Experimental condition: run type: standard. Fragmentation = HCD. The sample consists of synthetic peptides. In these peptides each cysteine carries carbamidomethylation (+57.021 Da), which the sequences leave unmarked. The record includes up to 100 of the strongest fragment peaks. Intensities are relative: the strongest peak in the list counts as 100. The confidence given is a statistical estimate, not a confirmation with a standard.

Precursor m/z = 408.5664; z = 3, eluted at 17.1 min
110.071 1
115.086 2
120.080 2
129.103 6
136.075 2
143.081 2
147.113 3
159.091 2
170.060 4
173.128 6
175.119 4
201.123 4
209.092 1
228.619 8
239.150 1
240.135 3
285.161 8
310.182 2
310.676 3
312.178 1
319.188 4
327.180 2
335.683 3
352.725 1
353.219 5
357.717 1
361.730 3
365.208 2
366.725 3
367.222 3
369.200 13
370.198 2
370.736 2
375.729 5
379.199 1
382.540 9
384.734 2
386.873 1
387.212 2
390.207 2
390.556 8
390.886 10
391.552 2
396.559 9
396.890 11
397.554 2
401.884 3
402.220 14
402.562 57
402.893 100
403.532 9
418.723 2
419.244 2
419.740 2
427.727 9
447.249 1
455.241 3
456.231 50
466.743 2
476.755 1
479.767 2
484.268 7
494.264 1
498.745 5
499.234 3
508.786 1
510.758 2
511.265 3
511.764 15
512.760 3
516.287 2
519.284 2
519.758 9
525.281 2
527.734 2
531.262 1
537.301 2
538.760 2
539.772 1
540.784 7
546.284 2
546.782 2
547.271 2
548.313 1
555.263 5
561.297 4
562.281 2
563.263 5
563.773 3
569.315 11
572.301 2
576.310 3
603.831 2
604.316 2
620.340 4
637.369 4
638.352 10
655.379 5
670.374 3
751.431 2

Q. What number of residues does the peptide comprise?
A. The peptide is 11 residues long.

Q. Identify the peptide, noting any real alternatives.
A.
* QKLPSTLSGHR	99%

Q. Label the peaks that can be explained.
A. 110.071 imm H, 120.080 b2-H2O++, 173.128 int(LS-CO), 175.119 y1, 201.123 int(LS), 228.619 y4++, 239.150 b2-H2O, 240.135 b2-NH3, 285.161 y5++, 312.178 y2, 319.188 b6-H2O++, 335.683 y6++, 353.219 b3-NH3, 369.200 y3, 370.198 y7-H2O++, 375.729 b7-H2O++, 379.199 y7++, 384.734 b7++, 402.562 p-H2O+++, 402.893 p-NH3+++, 418.723 y8-H2O++, 419.244 b8-H2O++, 419.740 b8-NH3++, 427.727 y8++, 456.231 y4, 484.268 y9++, 516.287 b10-H2O++, 537.301 b5-NH3, 548.313 y10++, 569.315 y5, 637.369 b6-H2O, 638.352 b6-NH3, 655.379 b6, 751.431 b7-NH3

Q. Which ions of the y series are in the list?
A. y1, y2, y3, y4, y5, y6, y7, y8, y9 and y10.

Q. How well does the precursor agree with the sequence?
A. theoretical_mz=408.5667; error=-0.7 ppm.

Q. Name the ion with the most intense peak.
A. At m/z 402.893 the ion is p-NH3+++, which denotes the whole peptide after loss of ammonia.

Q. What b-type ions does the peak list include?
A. b6 and b7.